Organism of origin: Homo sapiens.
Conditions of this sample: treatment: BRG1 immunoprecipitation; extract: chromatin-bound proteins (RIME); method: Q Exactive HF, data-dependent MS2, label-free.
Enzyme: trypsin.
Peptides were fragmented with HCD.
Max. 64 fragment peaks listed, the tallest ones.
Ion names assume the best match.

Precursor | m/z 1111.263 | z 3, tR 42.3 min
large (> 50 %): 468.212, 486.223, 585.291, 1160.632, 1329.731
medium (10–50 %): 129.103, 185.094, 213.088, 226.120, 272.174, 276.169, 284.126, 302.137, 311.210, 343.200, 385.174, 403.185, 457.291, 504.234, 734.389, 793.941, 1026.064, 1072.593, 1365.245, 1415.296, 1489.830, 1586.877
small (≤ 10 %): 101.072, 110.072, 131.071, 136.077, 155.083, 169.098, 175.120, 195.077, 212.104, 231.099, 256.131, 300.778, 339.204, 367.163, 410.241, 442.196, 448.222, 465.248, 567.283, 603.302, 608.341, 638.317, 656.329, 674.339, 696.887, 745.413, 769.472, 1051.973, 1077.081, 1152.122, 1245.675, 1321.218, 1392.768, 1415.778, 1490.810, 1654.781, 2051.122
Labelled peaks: b6-H2O 585.291, b5-H2O 486.223, y27²⁺ 1329.731, y23²⁺ 1160.632, b3 302.137, y15 1586.877, y20²⁺ 1026.064, y28²⁺ 1365.245, y15²⁺ 793.941, b4-H2O 385.174, b3-H2O 284.126, y4 457.291, b4 403.185, int PAG 226.120, b2-H2O 213.088, y1-H2O 129.103, int PS 185.094, y14 1489.830, b5 504.234, y20 2051.122, y7 769.472, y27-NH3²⁺ 1321.218, b7 674.339, int PG 155.083, b6 603.302, y14²⁺ 745.413, int VAPA 339.204, int NP 212.104, int PSKP 410.241, y23-NH3²⁺ 1152.122, y25²⁺ 1245.675, y13 1392.768, int PGPVN 465.248, b2 231.099, int TPG 256.131, y13²⁺ 696.887, b7-H2O 656.329, int AP 169.098
ID: [Acetyl]-STATTVAPAGIPATPGPVNPPPPEVSNPSKPGRK 0.90
Mods: acetylation on the N-terminus | Calculated mass: 3330.7572 Da | Intensity explained: 72% | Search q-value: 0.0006 | Source protein: Bromodomain-containing protein 3 (BRD3, Q15059) | Location: 2-35 | Measured neutral mass: 3330.767 Da | Residues the ladder does not order: S1-T2, P8-A9, G10-I11, P12-T14, P15-N19, P22-N27, P28-K30, P31-K34